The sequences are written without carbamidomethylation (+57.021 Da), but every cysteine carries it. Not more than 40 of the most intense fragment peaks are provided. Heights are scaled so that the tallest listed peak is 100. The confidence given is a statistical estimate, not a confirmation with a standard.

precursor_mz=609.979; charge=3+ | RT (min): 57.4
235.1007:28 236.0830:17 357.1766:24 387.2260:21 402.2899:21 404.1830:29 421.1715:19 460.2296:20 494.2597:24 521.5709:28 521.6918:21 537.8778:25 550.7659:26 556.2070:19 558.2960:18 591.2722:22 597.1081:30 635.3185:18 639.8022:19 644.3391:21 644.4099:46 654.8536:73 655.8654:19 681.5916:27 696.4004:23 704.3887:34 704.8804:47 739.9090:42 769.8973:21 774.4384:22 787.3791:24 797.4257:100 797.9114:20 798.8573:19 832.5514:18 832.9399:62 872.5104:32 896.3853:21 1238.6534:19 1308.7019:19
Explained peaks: 402.29 -> y3 +VKR; 644.41 -> y5 +EI; 387.23 -> y6++ +E; 872.51 -> y7 +V; 1308.70 -> y11; 654.85 -> y11++; 704.39 -> y12++ +V; 739.91 -> y13++ +A; 797.43 -> y14++ +D; 832.94 -> y15++ +A; 421.17 -> b4; 591.27 -> b6 +VA; 357.18 -> int. ADAV
Peptide: YADAVASFMVEEIVKR
Reliability: 99%
Modifications: none; Formula: C82H130N20O25S; Calculated mass: 1826.9237 Da; Matched intensity: 45%; Backbone bonds with an ion: 10 of 15; From protein: Glutamate mutase sigma subunit (NEF87_002586, A0ABY6HS12); Organism: Candidatus Lokiarchaeum

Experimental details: Taxon: Candidatus Lokiarchaeum ossiferum. Sample conditions: material: formaldehyde-crosslinked cell lysate; treatment: anti-Lokiactin antibody pull-down; extract: immunoprecipitation, on-bead digest. Proteins were proteolysed with trypsin. Instrument = timsTOF HT.